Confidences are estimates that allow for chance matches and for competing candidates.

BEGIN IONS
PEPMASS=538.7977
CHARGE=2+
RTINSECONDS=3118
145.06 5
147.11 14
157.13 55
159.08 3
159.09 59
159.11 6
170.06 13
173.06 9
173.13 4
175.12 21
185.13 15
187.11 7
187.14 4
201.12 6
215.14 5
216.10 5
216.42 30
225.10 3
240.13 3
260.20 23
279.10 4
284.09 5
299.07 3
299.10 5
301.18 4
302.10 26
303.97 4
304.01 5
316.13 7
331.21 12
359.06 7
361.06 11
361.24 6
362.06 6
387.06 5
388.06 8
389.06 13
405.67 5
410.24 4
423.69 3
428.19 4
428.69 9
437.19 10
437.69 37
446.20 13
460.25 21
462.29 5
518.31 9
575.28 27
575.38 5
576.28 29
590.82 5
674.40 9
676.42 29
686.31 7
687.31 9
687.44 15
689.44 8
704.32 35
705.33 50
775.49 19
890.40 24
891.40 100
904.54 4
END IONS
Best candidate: DGEVTLTTLK - confident
Elemental formula: C46H81N11O18; Theoretical neutral mass: 1075.5761 Da; Explained intensity: 17%; Backbone bonds with an ion: 8 of 9; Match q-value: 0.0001; Species: Bos taurus; Observed mass: 1075.581 Da
Peak identities: a2 (145.06), y1 (147.11), b2 (173.06), y2 (260.20), b3-H2O (284.09), b3 (302.10), y3 (361.24), y4 (462.29), y5 (575.38), y6 (676.42), y7 (775.49), y8 (904.54)
Probably mixed in: ALWEDEGVR, 2+, precursor 537.77. Ions: y1 (175.12), b2 (185.13), y3 (331.21), y4 (460.25), y5 (575.28), y6 (704.32), y7 (890.40)

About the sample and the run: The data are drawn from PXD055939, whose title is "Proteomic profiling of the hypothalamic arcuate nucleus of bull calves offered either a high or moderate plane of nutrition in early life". Sample source (organism): Bos taurus. Experimental condition: material: hypothalamic arcuate nucleus. Digest: trypsin. Fragmentation was carried out by HCD, with Q Exactive HF as the instrument.